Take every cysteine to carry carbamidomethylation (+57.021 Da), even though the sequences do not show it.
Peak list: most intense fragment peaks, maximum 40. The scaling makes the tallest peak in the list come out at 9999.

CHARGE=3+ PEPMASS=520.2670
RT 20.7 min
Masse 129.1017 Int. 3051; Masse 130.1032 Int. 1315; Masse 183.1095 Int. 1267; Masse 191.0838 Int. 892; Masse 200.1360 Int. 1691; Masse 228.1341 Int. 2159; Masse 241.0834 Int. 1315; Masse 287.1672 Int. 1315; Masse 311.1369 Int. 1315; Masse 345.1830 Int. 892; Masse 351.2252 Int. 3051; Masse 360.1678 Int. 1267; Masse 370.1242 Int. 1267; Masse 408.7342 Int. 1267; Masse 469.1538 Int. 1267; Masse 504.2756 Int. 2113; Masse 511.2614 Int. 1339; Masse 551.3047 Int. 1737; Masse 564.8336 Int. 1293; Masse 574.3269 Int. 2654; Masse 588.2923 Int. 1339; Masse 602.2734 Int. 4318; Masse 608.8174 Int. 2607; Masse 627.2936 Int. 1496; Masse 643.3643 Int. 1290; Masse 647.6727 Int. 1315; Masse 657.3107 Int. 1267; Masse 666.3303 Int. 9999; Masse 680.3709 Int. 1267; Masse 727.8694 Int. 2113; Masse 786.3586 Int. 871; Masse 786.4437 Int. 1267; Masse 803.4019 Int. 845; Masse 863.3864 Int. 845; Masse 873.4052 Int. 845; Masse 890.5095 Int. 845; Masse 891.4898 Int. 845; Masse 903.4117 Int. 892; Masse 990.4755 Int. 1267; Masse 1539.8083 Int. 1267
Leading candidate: NLDDGLDDERLRK [possible, 60%]; or NLDDGIDDERLRK [unlikely, 30%]
Ion assignments, assuming the first: 666.3303 = y11++; 129.1017 = y1-H2O; 351.2252 = y5++; 608.8174 = y10++; 228.1341 = b2; 551.3047 = y9++; 408.7342 = y6++

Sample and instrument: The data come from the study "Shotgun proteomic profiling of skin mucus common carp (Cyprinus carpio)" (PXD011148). Species of origin: Cyprinus carpio. Digestion: trypsin. Acquisition instrument: TripleTOF 5600.